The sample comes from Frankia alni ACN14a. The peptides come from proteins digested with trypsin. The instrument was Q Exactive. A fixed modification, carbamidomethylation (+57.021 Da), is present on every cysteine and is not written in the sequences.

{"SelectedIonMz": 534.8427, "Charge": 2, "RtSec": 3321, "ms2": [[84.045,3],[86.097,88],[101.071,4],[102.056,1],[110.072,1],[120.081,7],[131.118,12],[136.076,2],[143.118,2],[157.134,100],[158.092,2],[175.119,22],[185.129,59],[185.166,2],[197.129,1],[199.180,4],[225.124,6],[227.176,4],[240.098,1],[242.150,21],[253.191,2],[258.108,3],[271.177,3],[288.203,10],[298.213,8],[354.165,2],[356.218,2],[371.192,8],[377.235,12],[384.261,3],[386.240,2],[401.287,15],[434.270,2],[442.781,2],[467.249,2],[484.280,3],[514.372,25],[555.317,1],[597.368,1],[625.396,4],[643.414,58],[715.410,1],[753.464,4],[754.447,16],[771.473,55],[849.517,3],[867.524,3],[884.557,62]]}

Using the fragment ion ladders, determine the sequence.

Precursor m/z = 534.8427, charge = 2+, neutral mass = 1067.671 Da.

The y series is read from the C-terminus and starts from water plus a proton (19.018):
y1 175.119: +156.101 = R
y2 288.203: +113.084 = L/I
y3 401.287: +113.084 = L/I
y4 514.372: +113.085 = L/I
y5 643.414: +129.042 = E
y6 771.473: +128.059 = Q
y7 884.557: +113.084 = L/I
Taking the last y ion from MH+ leaves 184.12 = a gap that may be A + L/I (this step gives no order)

The b series is read from the N-terminus and starts from a proton (1.007):
b2 185.129: +184.122 = a gap that may be A + L/I (this step gives no order)
b3 298.213: +113.084 = L/I
b5 555.317: +257.104 = a gap that may be A + W, or E + Q (this step gives no order)

Reading, N- to C-terminus: (184.122 Da)LQELLLR (unresolved stretches are given as masses). Leu and Ile weigh the same, so both are written L.

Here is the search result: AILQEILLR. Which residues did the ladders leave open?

184.122: AI, 184.121 by calculation
Whole peptide: calculated 1067.670 Da, measured 1067.671.

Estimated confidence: 0.99
Annotation: 175.119 [y1], 288.203 [y2], 401.287 [y3], 514.372 [y4], 643.414 [y5], 771.473 [y6], 386.240 [y6²⁺], 884.557 [y7], 442.781 [y7²⁺], 185.129 [b2], 298.213 [b3], 555.317 [b5], 158.092 [y1-NH3], 271.177 [y2-NH3], 384.261 [y3-NH3], 753.464 [y6-H2O], 754.447 [y6-NH3], 377.235 [y6-H2O²⁺], 867.524 [y7-NH3], 434.270 [y7-NH3²⁺], 157.134 [a2], 199.180 [internal IL-CO], 227.176 [internal IL], 240.098 [internal QE-H2O], 242.150 [internal LQ], 258.108 [internal QE], 356.218 [internal EIL], 371.192 [internal LQE], 484.280 [internal ILQE], 84.045 [imm E-H2O], 86.097 [imm L/I], 101.071 [imm Q], 102.056 [imm E]